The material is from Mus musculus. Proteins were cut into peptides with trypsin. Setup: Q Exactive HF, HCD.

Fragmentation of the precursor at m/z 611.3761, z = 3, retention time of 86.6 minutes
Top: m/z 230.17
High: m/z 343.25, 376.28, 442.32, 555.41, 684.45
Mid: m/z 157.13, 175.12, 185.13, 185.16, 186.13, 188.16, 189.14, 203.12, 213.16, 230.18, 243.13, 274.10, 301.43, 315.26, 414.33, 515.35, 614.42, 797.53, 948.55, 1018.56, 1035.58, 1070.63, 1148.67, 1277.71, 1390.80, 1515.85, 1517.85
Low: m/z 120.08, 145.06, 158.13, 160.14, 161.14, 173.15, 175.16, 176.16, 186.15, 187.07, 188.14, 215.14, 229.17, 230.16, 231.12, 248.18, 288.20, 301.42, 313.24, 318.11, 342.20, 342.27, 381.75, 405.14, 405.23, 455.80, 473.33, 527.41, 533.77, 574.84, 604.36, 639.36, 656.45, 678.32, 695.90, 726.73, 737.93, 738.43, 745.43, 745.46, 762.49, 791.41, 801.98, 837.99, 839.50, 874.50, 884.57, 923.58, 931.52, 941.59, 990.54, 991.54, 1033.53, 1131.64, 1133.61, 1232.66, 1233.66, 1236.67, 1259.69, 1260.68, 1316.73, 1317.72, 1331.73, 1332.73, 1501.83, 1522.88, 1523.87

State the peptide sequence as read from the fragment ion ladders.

The neutral mass of the precursor (m/z 611.3761, 3+) is 1831.106 Da.

y series, read from the C-terminus, starting from water plus a proton (19.018):
y1 376.28: +357.26 = K(+229.16)
y? 762.49: +386.21 = a gap, left open
y? 948.55: +186.06 = a gap that may be W, or A + D, or E + G (this step gives no order)
y? 1035.58: +87.03 = S
y? 1148.67: +113.09 = L/I
y? 1277.71: +129.04 = E
y? 1390.80: +113.09 = L/I
Spacing between the final y ion and MH+: 441.31 = a gap that may be L/I + V, after taking off the terminal +229.16 (this step gives no order)

b series from the N-terminal end, starting value H+ (1.007):
b1 343.25: +342.24 = L/I with the terminal +229.16
b2 442.32: +99.07 = V
b3 555.41: +113.09 = L/I
b4 684.45: +129.04 = E
b5 797.53: +113.08 = L/I
b6 884.57: +87.04 = S
b7 941.59: +57.02 = G
b8 1070.63: +129.04 = E

Together the steps give (tmt)-LVLELSGE<gap 386.21>K(tmt), with each open stretch written as its mass. Any L could be I.

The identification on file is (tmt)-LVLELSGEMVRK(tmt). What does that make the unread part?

386.21 = MVR (calculated 386.210)
Total: 1831.101 Da calculated, 1831.106 Da from the precursor.

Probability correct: 0.99
Fragment annotation: 376.28 [y1 +K(tmt)], 762.49 [y4 +MVR], 381.75 [y4(2+)], 948.55 [y6 +GE], 1035.58 [y7 +S], 1148.67 [y8 +L], 574.84 [y8(2+)], 1277.71 [y9 +E], 639.36 [y9(2+)], 1390.80 [y10 +L], 695.90 [y10(2+)], 745.43 [y11(2+) +V], 343.25 [b1 +(tmt)-L], 442.32 [b2 +V], 555.41 [b3 +L], 684.45 [b4 +E], 797.53 [b5 +L], 884.57 [b6 +S], 941.59 [b7 +G], 1070.63 [b8 +E], 515.35 [y2-17], 614.42 [y3-17], 745.46 [y4-17], 874.50 [y5-17], 931.52 [y6-17], 1018.56 [y7-17], 1131.64 [y8-17], 1260.68 [y9-17], 923.58 [b7-18], 315.26 [a1], 414.33 [a2], 527.41 [a3], 656.45 [a4], 145.06 [int. SG], 185.16 [int. VL-28], 187.07 [int. GE], 203.12 [int. MV-28], 213.16 [int. VL], 215.14 [int. LE-28], 231.12 [int. MV], 243.13 [int. LE], 274.10 [int. SGE], 318.11 [int. GEM], 342.20 [int. VLE], 405.14 [int. SGEM], 230.17 [whole tag]